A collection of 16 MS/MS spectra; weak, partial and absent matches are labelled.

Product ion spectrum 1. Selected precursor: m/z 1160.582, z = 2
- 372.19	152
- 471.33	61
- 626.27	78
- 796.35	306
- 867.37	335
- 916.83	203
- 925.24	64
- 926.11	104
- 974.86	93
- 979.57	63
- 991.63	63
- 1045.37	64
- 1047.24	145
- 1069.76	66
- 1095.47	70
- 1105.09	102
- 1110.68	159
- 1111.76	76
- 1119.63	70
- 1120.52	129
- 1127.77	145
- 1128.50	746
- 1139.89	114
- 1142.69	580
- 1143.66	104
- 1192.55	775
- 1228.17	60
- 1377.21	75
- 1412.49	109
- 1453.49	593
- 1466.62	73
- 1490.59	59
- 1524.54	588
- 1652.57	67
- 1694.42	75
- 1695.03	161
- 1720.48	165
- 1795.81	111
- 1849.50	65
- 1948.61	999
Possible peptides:
#1 TIYFTPNAGYPEVAPVEVPAGQ [very likely]
Elemental formula: C108H158N24O33; Theoretical neutral mass: 2319.1423 Da; Share of listed intensity explained: 67%; Measured neutral mass: 2319.149 Da; Order not fixed by the main ion series: T1-F4, P6-A8, G9-Y10, E12-V13, P15-E17, P19-Q22
Assignments:
- 372.19	152 y4+
- 471.33	61 y5+
- 626.27	78 b5+
- 796.35	306 y8+
- 867.37	335 y9+
- 916.83	203 unknown
- 925.24	64 unknown
- 926.11	104 unknown
- 974.86	93 unknown
- 979.57	63 unknown
- 991.63	63 unknown
- 1045.37	64 unknown
- 1047.24	145 unknown
- 1069.76	66 unknown
- 1095.47	70 y11+
- 1105.09	102 unknown
- 1110.68	159 b10-H2O+
- 1111.76	76 b10-H2O+ isotope
- 1119.63	70 unknown
- 1120.52	129 unknown
- 1127.77	145 unknown
- 1128.50	746 b10+
- 1139.89	114 unknown
- 1142.69	580 unknown
- 1143.66	104 unknown
- 1192.55	775 y12+
- 1228.17	60 unknown
- 1377.21	75 unknown
- 1412.49	109 y14+
- 1453.49	593 b13+
- 1466.62	73 y15-NH3+
- 1490.59	59 unknown
- 1524.54	588 b14+
- 1652.57	67 unknown
- 1694.42	75 unknown
- 1695.03	161 y17+
- 1720.48	165 unknown
- 1795.81	111 y18+
- 1849.50	65 unknown
- 1948.61	999 b18+

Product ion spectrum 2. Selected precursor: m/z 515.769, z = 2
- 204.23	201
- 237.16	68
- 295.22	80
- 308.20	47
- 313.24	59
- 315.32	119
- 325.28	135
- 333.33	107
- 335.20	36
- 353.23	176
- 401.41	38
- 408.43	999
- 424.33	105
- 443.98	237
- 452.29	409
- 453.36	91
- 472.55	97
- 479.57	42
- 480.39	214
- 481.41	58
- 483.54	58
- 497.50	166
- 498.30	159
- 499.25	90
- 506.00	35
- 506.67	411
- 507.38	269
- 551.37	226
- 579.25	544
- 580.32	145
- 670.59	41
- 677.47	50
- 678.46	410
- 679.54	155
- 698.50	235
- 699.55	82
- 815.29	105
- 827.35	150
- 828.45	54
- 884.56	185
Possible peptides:
#1 SGAHVVFQ(+0.98)GK [near certain]
Elemental formula: C46H71N13O14; Theoretical neutral mass: 1029.5243 Da; Share of listed intensity explained: 83%; Measured neutral mass: 1029.523 Da; Order not fixed by the main ion series: none
Assignments:
- 204.23	201 y2+
- 237.16	68 unknown
- 295.22	80 unknown
- 308.20	47 unknown
- 313.24	59 unknown
- 315.32	119 y3-H2O+
- 325.28	135 a4+
- 333.33	107 y3+
- 335.20	36 b4-H2O+
- 353.23	176 b4+
- 401.41	38 unknown
- 408.43	999 y7++
- 424.33	105 a5+
- 443.98	237 y8++
- 452.29	409 b5+
- 453.36	91 b5+ isotope
- 472.55	97 y9++
- 479.57	42 unknown
- 480.39	214 y4+
- 481.41	58 y4+ isotope
- 483.54	58 unknown
- 497.50	166 unknown
- 498.30	159 unknown
- 499.25	90 unknown
- 506.00	35 unknown
- 506.67	411 prec-H2O++
- 507.38	269 unknown
- 551.37	226 b6+
- 579.25	544 y5+
- 580.32	145 y5+ isotope
- 670.59	41 unknown
- 677.47	50 unknown
- 678.46	410 y6+
- 679.54	155 y6+ isotope
- 698.50	235 b7+
- 699.55	82 b7+ isotope
- 815.29	105 y7+
- 827.35	150 b8+
- 828.45	54 b8+ isotope
- 884.56	185 b9+

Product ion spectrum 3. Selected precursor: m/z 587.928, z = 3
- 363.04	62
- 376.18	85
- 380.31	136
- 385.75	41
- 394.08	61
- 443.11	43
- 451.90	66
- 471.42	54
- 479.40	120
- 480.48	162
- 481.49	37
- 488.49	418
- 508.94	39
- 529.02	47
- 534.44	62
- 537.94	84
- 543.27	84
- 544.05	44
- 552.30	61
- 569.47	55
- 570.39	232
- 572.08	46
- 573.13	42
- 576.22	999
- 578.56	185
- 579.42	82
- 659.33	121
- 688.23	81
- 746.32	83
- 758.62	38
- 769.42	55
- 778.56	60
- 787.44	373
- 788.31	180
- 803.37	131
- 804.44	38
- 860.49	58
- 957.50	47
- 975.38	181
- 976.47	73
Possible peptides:
#1 STFHTNVN(+0.98)GGSSDYFK [very likely]
Elemental formula: C77H108N20O28; Theoretical neutral mass: 1760.7642 Da; Share of listed intensity explained: 46%; Measured neutral mass: 1760.762 Da; Order not fixed by the main ion series: S1-N6, S12-K16
Assignments:
- 363.04	62 unknown
- 376.18	85 unknown
- 380.31	136 unknown
- 385.75	41 unknown
- 394.08	61 unknown
- 443.11	43 unknown
- 451.90	66 b8++
- 471.42	54 unknown
- 479.40	120 y9-H2O++
- 480.48	162 b9++
- 481.49	37 unknown
- 488.49	418 y9++
- 508.94	39 b10++
- 529.02	47 unknown
- 534.44	62 unknown
- 537.94	84 y10++
- 543.27	84 b11-H2O++
- 544.05	44 unknown
- 552.30	61 b11++
- 569.47	55 unknown
- 570.39	232 unknown
- 572.08	46 unknown
- 573.13	42 unknown
- 576.22	999 unknown
- 578.56	185 unknown
- 579.42	82 unknown
- 659.33	121 y5+
- 688.23	81 b6+
- 746.32	83 y6+
- 758.62	38 unknown
- 769.42	55 b7-H2O+
- 778.56	60 unknown
- 787.44	373 y14++ or b7+
- 788.31	180 unknown
- 803.37	131 y7+
- 804.44	38 y7+ isotope
- 860.49	58 y8+
- 957.50	47 unknown
- 975.38	181 y9+
- 976.47	73 y9+ isotope

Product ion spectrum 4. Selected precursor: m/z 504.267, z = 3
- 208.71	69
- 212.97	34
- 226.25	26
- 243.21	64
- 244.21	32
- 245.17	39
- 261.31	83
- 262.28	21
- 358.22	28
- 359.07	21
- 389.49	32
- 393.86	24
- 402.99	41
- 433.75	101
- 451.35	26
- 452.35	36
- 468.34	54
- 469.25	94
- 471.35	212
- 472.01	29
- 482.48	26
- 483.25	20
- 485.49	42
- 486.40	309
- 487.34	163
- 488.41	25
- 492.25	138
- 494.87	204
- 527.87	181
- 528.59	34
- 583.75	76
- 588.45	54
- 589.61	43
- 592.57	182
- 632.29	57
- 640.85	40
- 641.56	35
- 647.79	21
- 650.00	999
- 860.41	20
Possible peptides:
#1 (+27.99)-AIDEIHATTDIKR [likely]
Measured neutral mass: 1509.779 Da
Assignments:
- 208.71	69 unknown
- 212.97	34 unknown
- 226.25	26 unknown
- 243.21	64 unknown
- 244.21	32 unknown
- 245.17	39 unknown
- 261.31	83 unknown
- 262.28	21 unknown
- 358.22	28 unknown
- 359.07	21 unknown
- 389.49	32 unknown
- 393.86	24 unknown
- 402.99	41 y7++
- 433.75	101 y11+++
- 451.35	26 unknown
- 452.35	36 unknown
- 468.34	54 unknown
- 469.25	94 unknown
- 471.35	212 y8++ or y12+++
- 472.01	29 unknown
- 482.48	26 unknown
- 483.25	20 unknown
- 485.49	42 unknown
- 486.40	309 unknown
- 487.34	163 unknown
- 488.41	25 unknown
- 492.25	138 unknown
- 494.87	204 unknown
- 527.87	181 y9++
- 528.59	34 unknown
- 583.75	76 unknown
- 588.45	54 unknown
- 589.61	43 unknown
- 592.57	182 y10++
- 632.29	57 y5+
- 640.85	40 unknown
- 641.56	35 unknown
- 647.79	21 unknown
- 650.00	999 y11++
- 860.41	20 unknown

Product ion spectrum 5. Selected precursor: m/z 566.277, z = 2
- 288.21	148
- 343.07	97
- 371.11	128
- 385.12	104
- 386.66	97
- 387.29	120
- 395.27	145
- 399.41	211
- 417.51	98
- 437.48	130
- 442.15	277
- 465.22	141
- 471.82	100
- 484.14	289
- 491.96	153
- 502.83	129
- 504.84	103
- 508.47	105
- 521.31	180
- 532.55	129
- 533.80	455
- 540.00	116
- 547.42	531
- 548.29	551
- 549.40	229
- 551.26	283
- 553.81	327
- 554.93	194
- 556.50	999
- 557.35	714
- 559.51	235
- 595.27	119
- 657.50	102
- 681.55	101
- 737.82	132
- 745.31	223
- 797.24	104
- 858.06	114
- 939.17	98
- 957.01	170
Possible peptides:
#1 C(+39.99)GSTALGDLVR [toss-up]
Measured neutral mass: 1130.539 Da
Assignments:
- 288.21	148 b3+
- 343.07	97 unknown
- 371.11	128 b4-H2O+
- 385.12	104 unknown
- 386.66	97 unknown
- 387.29	120 y3+
- 395.27	145 unknown
- 399.41	211 unknown
- 417.51	98 unknown
- 437.48	130 unknown
- 442.15	277 b5-H2O+
- 465.22	141 unknown
- 471.82	100 unknown
- 484.14	289 unknown
- 491.96	153 unknown
- 502.83	129 unknown
- 504.84	103 unknown
- 508.47	105 unknown
- 521.31	180 unknown
- 532.55	129 unknown
- 533.80	455 unknown
- 540.00	116 unknown
- 547.42	531 unknown
- 548.29	551 unknown
- 549.40	229 unknown
- 551.26	283 unknown
- 553.81	327 unknown
- 554.93	194 unknown
- 556.50	999 unknown
- 557.35	714 unknown
- 559.51	235 y5+
- 595.27	119 unknown
- 657.50	102 unknown
- 681.55	101 unknown
- 737.82	132 unknown
- 745.31	223 b8+
- 797.24	104 unknown
- 858.06	114 unknown
- 939.17	98 unknown
- 957.01	170 unknown

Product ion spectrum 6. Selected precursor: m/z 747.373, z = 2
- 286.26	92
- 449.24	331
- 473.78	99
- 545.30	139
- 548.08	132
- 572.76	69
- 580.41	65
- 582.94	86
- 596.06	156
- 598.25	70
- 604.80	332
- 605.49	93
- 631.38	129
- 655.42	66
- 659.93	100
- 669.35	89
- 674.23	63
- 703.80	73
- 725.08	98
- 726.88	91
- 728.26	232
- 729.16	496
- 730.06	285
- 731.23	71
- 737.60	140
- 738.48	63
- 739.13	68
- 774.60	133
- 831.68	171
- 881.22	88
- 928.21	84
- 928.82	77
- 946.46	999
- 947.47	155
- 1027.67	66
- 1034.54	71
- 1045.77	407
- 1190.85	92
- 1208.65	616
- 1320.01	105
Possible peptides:
#1 VWYVN(+0.98)GTQQEIR [near certain]
Elemental formula: C67H100N18O21; Theoretical neutral mass: 1492.7310 Da; Share of listed intensity explained: 57%; Measured neutral mass: 1492.731 Da; Order not fixed by the main ion series: V1-W2, T7-Q8, Q9-R12
Assignments:
- 286.26	92 b2+
- 449.24	331 b3+
- 473.78	99 y8++
- 545.30	139 y4+
- 548.08	132 b4+
- 572.76	69 unknown
- 580.41	65 unknown
- 582.94	86 unknown
- 596.06	156 y10-H2O++
- 598.25	70 unknown
- 604.80	332 y10++
- 605.49	93 unknown
- 631.38	129 unknown
- 655.42	66 y5-H2O+
- 659.93	100 unknown
- 669.35	89 unknown
- 674.23	63 unknown
- 703.80	73 unknown
- 725.08	98 unknown
- 726.88	91 unknown
- 728.26	232 unknown
- 729.16	496 unknown
- 730.06	285 unknown
- 731.23	71 unknown
- 737.60	140 unknown
- 738.48	63 unknown
- 739.13	68 unknown
- 774.60	133 y6+
- 831.68	171 y7+
- 881.22	88 unknown
- 928.21	84 unknown
- 928.82	77 unknown
- 946.46	999 y8+
- 947.47	155 y8+ isotope
- 1027.67	66 y9-H2O+
- 1034.54	71 unknown
- 1045.77	407 y9+
- 1190.85	92 unknown
- 1208.65	616 y10+
- 1320.01	105 unknown

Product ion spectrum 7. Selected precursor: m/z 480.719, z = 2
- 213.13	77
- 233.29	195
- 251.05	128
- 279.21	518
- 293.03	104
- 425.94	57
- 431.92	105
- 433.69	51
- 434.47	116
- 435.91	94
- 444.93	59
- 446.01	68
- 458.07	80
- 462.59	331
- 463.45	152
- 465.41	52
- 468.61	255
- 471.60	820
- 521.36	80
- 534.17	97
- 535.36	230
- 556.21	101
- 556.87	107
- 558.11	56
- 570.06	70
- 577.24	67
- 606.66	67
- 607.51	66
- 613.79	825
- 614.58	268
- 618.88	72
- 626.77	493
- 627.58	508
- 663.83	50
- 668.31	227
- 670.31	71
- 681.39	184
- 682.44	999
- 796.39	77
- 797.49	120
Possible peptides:
#1 YDFTTAN(+0.98)K [near certain]
Elemental formula: C43H61N9O16; Theoretical neutral mass: 959.4236 Da; Share of listed intensity explained: 38%; Source protein: Crh-like protein (HYQ45_018000, A0A8I3AGQ5); Measured neutral mass: 959.423 Da; Order not fixed by the main ion series: T4-K8
Assignments:
- 213.13	77 unknown
- 233.29	195 unknown
- 251.05	128 a2+
- 279.21	518 b2+
- 293.03	104 unknown
- 425.94	57 unknown
- 431.92	105 unknown
- 433.69	51 unknown
- 434.47	116 unknown
- 435.91	94 unknown
- 444.93	59 unknown
- 446.01	68 unknown
- 458.07	80 unknown
- 462.59	331 unknown
- 463.45	152 unknown
- 465.41	52 unknown
- 468.61	255 unknown
- 471.60	820 prec-H2O++
- 521.36	80 unknown
- 534.17	97 unknown
- 535.36	230 y5+
- 556.21	101 unknown
- 556.87	107 unknown
- 558.11	56 unknown
- 570.06	70 unknown
- 577.24	67 unknown
- 606.66	67 unknown
- 607.51	66 unknown
- 613.79	825 unknown
- 614.58	268 unknown
- 618.88	72 unknown
- 626.77	493 unknown
- 627.58	508 unknown
- 663.83	50 unknown
- 668.31	227 unknown
- 670.31	71 unknown
- 681.39	184 b6-H2O+
- 682.44	999 y6+
- 796.39	77 b7-H2O+
- 797.49	120 y7+

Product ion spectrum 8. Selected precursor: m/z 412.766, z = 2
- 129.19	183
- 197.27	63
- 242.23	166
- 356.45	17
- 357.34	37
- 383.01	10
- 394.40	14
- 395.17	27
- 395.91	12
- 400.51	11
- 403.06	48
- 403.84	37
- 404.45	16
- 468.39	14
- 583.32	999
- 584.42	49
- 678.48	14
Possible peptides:
#1 LKPQ(+0.98)PLK [very likely]
Elemental formula: C39H69N9O10; Theoretical neutral mass: 823.5167 Da; Share of listed intensity explained: 84%; Measured neutral mass: 823.517 Da; Order not fixed by the main ion series: L1-K2, P3-Q4, P5-L6
Assignments:
- 129.19	183 y1-H2O+
- 197.27	63 unknown
- 242.23	166 b2+
- 356.45	17 unknown
- 357.34	37 y3+
- 383.01	10 unknown
- 394.40	14 unknown
- 395.17	27 unknown
- 395.91	12 unknown
- 400.51	11 unknown
- 403.06	48 unknown
- 403.84	37 unknown
- 404.45	16 unknown
- 468.39	14 unknown
- 583.32	999 y5+
- 584.42	49 y5+ isotope
- 678.48	14 b6+

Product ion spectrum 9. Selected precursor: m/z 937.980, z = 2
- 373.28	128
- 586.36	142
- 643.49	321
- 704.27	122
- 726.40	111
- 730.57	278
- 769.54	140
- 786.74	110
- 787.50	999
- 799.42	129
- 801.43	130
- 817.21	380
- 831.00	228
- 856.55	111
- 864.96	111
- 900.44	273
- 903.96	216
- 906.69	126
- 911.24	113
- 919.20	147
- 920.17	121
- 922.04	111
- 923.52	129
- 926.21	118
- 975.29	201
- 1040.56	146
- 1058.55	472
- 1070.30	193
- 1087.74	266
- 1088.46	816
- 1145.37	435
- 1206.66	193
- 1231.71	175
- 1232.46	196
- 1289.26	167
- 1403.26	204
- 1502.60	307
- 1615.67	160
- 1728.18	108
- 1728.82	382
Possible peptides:
#1 DVC(+57.02)E(+14.02)DAISALGSGNVLIK [likely]
#2 DVC(+57.02)ED(+14.02)AISALGSGNVLIK [long shot]
The fragments leave the site open.
Measured neutral mass: 1873.945 Da
Assignments, taking the likeliest candidate:
- 373.28	128 y3+
- 586.36	142 y5+
- 643.49	321 y6+
- 704.27	122 b6+
- 726.40	111 unknown
- 730.57	278 unknown
- 769.54	140 unknown
- 786.74	110 unknown
- 787.50	999 y8+
- 799.42	129 unknown
- 801.43	130 unknown
- 817.21	380 b7+
- 831.00	228 y16++
- 856.55	111 unknown
- 864.96	111 unknown
- 900.44	273 y9+
- 903.96	216 unknown
- 906.69	126 unknown
- 911.24	113 unknown
- 919.20	147 unknown
- 920.17	121 unknown
- 922.04	111 unknown
- 923.52	129 unknown
- 926.21	118 unknown
- 975.29	201 b9+
- 1040.56	146 y11-H2O+
- 1058.55	472 y11+
- 1070.30	193 b10-H2O+
- 1087.74	266 unknown
- 1088.46	816 b10+
- 1145.37	435 b11+
- 1206.66	193 unknown
- 1231.71	175 unknown
- 1232.46	196 b12+
- 1289.26	167 unknown
- 1403.26	204 unknown
- 1502.60	307 b15+
- 1615.67	160 b16+
- 1728.18	108 unknown
- 1728.82	382 b17+

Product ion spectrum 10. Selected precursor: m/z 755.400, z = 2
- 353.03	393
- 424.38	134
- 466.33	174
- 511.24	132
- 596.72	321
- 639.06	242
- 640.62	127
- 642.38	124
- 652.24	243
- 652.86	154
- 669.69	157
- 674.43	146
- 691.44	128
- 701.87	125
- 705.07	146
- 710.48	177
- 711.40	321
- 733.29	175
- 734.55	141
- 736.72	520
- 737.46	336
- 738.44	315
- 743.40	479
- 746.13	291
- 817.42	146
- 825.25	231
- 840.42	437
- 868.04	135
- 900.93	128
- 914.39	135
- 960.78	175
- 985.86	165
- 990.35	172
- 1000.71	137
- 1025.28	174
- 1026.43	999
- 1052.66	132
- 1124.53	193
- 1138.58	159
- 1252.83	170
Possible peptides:
#1 EQLIWQ(+0.98)DPLPAAK [near certain]
Elemental formula: C70H108N16O21; Theoretical neutral mass: 1508.7875 Da; Share of listed intensity explained: 38%; Measured neutral mass: 1508.785 Da; Order not fixed by the main ion series: E1-Q2, P8-L9, P10-K13
Assignments:
- 353.03	393 b3-H2O+
- 424.38	134 unknown
- 466.33	174 b4-H2O+
- 511.24	132 unknown
- 596.72	321 y6+
- 639.06	242 unknown
- 640.62	127 unknown
- 642.38	124 a5+
- 652.24	243 b5-H2O+
- 652.86	154 unknown
- 669.69	157 unknown
- 674.43	146 unknown
- 691.44	128 unknown
- 701.87	125 unknown
- 705.07	146 unknown
- 710.48	177 unknown
- 711.40	321 y7+
- 733.29	175 unknown
- 734.55	141 unknown
- 736.72	520 unknown
- 737.46	336 unknown
- 738.44	315 unknown
- 743.40	479 unknown
- 746.13	291 unknown
- 817.42	146 unknown
- 825.25	231 unknown
- 840.42	437 y8+
- 868.04	135 unknown
- 900.93	128 unknown
- 914.39	135 b7+
- 960.78	175 unknown
- 985.86	165 unknown
- 990.35	172 unknown
- 1000.71	137 unknown
- 1025.28	174 unknown
- 1026.43	999 y9+
- 1052.66	132 unknown
- 1124.53	193 b9+
- 1138.58	159 unknown
- 1252.83	170 y11+

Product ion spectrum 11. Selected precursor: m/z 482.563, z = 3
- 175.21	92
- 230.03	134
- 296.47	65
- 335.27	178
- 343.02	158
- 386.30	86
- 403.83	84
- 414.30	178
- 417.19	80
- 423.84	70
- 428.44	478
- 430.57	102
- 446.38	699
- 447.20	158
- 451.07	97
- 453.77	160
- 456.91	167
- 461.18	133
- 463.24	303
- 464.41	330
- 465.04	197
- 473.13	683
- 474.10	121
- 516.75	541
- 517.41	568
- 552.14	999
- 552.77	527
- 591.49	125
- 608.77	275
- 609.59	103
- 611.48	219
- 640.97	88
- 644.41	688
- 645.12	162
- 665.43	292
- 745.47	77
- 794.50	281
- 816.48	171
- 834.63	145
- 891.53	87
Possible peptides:
#1 SAALAGDYQQ(+0.98)HAGR [toss-up]
#2 SAALAGDYQ(+0.98)QHAGR [toss-up]
The fragments leave the site open.
Measured neutral mass: 1444.667 Da
Assignments, taking the likeliest candidate:
- 175.21	92 y1+
- 230.03	134 b3+
- 296.47	65 unknown
- 335.27	178 unknown
- 343.02	158 b4+
- 386.30	86 unknown
- 403.83	84 unknown
- 414.30	178 b5+
- 417.19	80 unknown
- 423.84	70 y12-H2O+++
- 428.44	478 unknown
- 430.57	102 unknown
- 446.38	699 unknown
- 447.20	158 unknown
- 451.07	97 unknown
- 453.77	160 y13+++
- 456.91	167 unknown
- 461.18	133 unknown
- 463.24	303 unknown
- 464.41	330 unknown
- 465.04	197 unknown
- 473.13	683 unknown
- 474.10	121 unknown
- 516.75	541 y9++
- 517.41	568 unknown
- 552.14	999 y10++
- 552.77	527 unknown
- 591.49	125 unknown
- 608.77	275 y11++
- 609.59	103 unknown
- 611.48	219 unknown
- 640.97	88 unknown
- 644.41	688 y12++
- 645.12	162 unknown
- 665.43	292 unknown
- 745.47	77 unknown
- 794.50	281 unknown
- 816.48	171 unknown
- 834.63	145 unknown
- 891.53	87 unknown

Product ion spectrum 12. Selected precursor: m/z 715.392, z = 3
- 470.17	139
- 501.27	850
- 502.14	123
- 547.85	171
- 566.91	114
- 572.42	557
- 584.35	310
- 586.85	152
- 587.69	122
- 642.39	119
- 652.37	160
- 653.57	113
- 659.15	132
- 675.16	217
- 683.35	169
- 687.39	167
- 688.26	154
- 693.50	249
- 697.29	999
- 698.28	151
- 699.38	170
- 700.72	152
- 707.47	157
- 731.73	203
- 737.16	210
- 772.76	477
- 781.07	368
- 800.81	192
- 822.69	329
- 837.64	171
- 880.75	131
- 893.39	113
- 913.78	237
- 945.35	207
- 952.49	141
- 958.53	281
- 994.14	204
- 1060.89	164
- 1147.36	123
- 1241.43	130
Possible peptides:
#1 SAAAAVLFLTDITGIQAPE(+14.02)NK [toss-up]
Measured neutral mass: 2143.154 Da
Assignments:
- 470.17	139 unknown
- 501.27	850 y4+
- 502.14	123 y4+ isotope
- 547.85	171 unknown
- 566.91	114 unknown
- 572.42	557 y5+
- 584.35	310 b7+
- 586.85	152 unknown
- 587.69	122 unknown
- 642.39	119 unknown
- 652.37	160 unknown
- 653.57	113 unknown
- 659.15	132 unknown
- 675.16	217 unknown
- 683.35	169 y6-NH3+
- 687.39	167 unknown
- 688.26	154 unknown
- 693.50	249 unknown
- 697.29	999 unknown
- 698.28	151 unknown
- 699.38	170 unknown
- 700.72	152 unknown
- 707.47	157 y13++
- 731.73	203 unknown
- 737.16	210 unknown
- 772.76	477 unknown
- 781.07	368 y14++
- 800.81	192 unknown
- 822.69	329 b17++
- 837.64	171 y15++
- 880.75	131 unknown
- 893.39	113 unknown
- 913.78	237 unknown
- 945.35	207 unknown
- 952.49	141 unknown
- 958.53	281 unknown
- 994.14	204 unknown
- 1060.89	164 unknown
- 1147.36	123 unknown
- 1241.43	130 unknown

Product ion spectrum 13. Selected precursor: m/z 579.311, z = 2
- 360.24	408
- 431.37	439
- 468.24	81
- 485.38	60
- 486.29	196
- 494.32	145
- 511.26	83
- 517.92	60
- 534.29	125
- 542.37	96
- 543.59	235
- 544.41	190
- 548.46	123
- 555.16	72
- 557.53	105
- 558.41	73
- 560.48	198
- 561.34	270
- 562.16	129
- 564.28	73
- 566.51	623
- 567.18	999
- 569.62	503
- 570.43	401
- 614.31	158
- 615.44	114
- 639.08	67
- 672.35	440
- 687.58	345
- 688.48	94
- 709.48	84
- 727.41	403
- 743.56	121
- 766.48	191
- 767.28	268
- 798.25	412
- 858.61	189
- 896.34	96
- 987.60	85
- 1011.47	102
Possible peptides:
#1 GIQ(+0.98)DAGAIANVK [near certain]
Elemental formula: C49H84N14O18; Theoretical neutral mass: 1156.6088 Da; Share of listed intensity explained: 36%; Measured neutral mass: 1156.607 Da; Order not fixed by the main ion series: G1-I2, N10-V11
Assignments:
- 360.24	408 y3+
- 431.37	439 y4+
- 468.24	81 b5-H2O+
- 485.38	60 y10-H2O++
- 486.29	196 b5+
- 494.32	145 y10++
- 511.26	83 unknown
- 517.92	60 unknown
- 534.29	125 unknown
- 542.37	96 unknown
- 543.59	235 unknown
- 544.41	190 y5+
- 548.46	123 unknown
- 555.16	72 unknown
- 557.53	105 unknown
- 558.41	73 unknown
- 560.48	198 unknown
- 561.34	270 unknown
- 562.16	129 unknown
- 564.28	73 unknown
- 566.51	623 unknown
- 567.18	999 unknown
- 569.62	503 unknown
- 570.43	401 unknown
- 614.31	158 b7+
- 615.44	114 y6+
- 639.08	67 unknown
- 672.35	440 y7+
- 687.58	345 unknown
- 688.48	94 unknown
- 709.48	84 b8-H2O+
- 727.41	403 b8+
- 743.56	121 y8+
- 766.48	191 unknown
- 767.28	268 unknown
- 798.25	412 unknown
- 858.61	189 y9+
- 896.34	96 unknown
- 987.60	85 y10+
- 1011.47	102 b11+

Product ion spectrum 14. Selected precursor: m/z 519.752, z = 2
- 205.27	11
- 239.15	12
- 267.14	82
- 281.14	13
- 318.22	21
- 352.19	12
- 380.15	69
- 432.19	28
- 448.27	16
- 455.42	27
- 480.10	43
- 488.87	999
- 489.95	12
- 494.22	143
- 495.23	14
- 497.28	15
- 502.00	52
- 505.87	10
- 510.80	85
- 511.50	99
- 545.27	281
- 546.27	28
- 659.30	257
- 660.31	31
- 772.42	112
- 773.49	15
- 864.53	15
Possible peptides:
#1 (+27.99)-THLNPSGER [very likely]
Elemental formula: C42H67N15O16; Theoretical neutral mass: 1037.4890 Da; Share of listed intensity explained: 45%; Measured neutral mass: 1037.489 Da; Order not fixed by the main ion series: P5-R9
Assignments:
- 205.27	11 unknown
- 239.15	12 a2+
- 267.14	82 b2+
- 281.14	13 unknown
- 318.22	21 unknown
- 352.19	12 a3+
- 380.15	69 b3+
- 432.19	28 unknown
- 448.27	16 unknown
- 455.42	27 y8++
- 480.10	43 unknown
- 488.87	999 unknown
- 489.95	12 unknown
- 494.22	143 b4+
- 495.23	14 b4+ isotope
- 497.28	15 unknown
- 502.00	52 unknown
- 505.87	10 unknown
- 510.80	85 prec-H2O++
- 511.50	99 unknown
- 545.27	281 y5+
- 546.27	28 y5+ isotope
- 659.30	257 y6+
- 660.31	31 unknown
- 772.42	112 y7+
- 773.49	15 y7+ isotope
- 864.53	15 unknown

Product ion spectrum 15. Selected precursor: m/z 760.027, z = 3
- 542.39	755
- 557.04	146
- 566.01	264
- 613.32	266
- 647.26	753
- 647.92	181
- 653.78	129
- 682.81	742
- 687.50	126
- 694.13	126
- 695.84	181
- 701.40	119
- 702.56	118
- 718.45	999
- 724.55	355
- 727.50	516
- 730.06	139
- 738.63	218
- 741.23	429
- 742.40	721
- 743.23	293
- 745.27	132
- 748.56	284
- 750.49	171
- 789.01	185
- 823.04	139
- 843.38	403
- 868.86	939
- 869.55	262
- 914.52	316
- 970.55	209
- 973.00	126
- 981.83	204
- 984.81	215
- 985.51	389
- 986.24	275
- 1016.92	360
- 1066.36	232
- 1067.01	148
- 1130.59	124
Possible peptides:
#1 FYVQYAAAAYC(+57.02)N(+0.98)GANAPGAAVK [very likely]
Elemental formula: C103H148N26O31S; Theoretical neutral mass: 2277.0525 Da; Share of listed intensity explained: 65%; Measured neutral mass: 2277.059 Da; Order not fixed by the main ion series: F1-Y2, V3-Y5, N12-G13, P17-A19, V21-K22
Assignments:
- 542.39	755 y6+
- 557.04	146 unknown
- 566.01	264 y12++
- 613.32	266 y7+
- 647.26	753 y13++
- 647.92	181 unknown
- 653.78	129 unknown
- 682.81	742 y14++
- 687.50	126 unknown
- 694.13	126 unknown
- 695.84	181 unknown
- 701.40	119 b5+
- 702.56	118 unknown
- 718.45	999 y15++
- 724.55	355 unknown
- 727.50	516 y8+
- 730.06	139 unknown
- 738.63	218 unknown
- 741.23	429 b13++
- 742.40	721 unknown
- 743.23	293 unknown
- 745.27	132 unknown
- 748.56	284 unknown
- 750.49	171 unknown
- 789.01	185 unknown
- 823.04	139 unknown
- 843.38	403 b7+
- 868.86	939 b16++
- 869.55	262 unknown
- 914.52	316 b8+
- 970.55	209 y11+
- 973.00	126 unknown
- 981.83	204 b19++
- 984.81	215 y20++
- 985.51	389 b9+
- 986.24	275 unknown
- 1016.92	360 b20++
- 1066.36	232 y21++ or b21++
- 1067.01	148 unknown
- 1130.59	124 y12+

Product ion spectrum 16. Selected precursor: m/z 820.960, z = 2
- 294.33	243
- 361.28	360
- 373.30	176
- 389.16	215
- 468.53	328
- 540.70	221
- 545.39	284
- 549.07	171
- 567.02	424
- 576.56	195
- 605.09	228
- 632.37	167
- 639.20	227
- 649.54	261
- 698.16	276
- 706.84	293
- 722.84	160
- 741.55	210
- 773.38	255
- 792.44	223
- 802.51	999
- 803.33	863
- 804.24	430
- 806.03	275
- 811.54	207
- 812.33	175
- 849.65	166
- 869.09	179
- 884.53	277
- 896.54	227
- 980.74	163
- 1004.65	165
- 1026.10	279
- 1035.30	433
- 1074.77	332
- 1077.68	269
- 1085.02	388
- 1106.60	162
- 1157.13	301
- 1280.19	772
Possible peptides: no confident match
Measured neutral mass: 1639.905 Da

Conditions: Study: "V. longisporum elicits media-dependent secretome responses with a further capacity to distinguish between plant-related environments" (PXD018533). The sample is from Verticillium longisporum. Recorded for this sample: strain: Vl43; material: culture supernatant (exoproteome); medium: simulated xylem medium; time: 4 days in test medium after 4 days pre-culture. Protease: trypsin. MS/MS on LTQ Orbitrap Velos, fragmentation by CID. Fragment tolerance: 0.5 m/z.